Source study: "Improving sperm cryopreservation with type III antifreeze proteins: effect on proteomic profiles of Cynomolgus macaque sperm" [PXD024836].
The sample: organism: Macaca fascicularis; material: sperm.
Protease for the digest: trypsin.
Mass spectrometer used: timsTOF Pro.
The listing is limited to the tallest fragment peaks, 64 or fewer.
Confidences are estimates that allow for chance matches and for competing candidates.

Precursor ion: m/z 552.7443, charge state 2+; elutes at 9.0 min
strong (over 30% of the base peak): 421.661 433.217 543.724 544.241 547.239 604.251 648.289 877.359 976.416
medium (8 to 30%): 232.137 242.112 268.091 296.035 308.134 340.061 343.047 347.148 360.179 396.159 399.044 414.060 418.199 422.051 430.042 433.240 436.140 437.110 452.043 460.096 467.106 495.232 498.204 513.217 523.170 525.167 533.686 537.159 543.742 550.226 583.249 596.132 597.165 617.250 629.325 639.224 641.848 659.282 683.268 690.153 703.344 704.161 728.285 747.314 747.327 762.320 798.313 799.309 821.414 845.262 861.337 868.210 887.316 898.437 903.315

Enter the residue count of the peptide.
The peptide is 10 residues long.

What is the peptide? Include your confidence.
QVDNTDAEGR, probability 99%

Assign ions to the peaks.
232.137 -> y2, 547.239 -> y5, 648.289 -> y6, 762.320 -> y7, 877.359 -> y8, 976.416 -> y9, 543.742 -> precursor-18^2, 544.241 -> precursor-17^2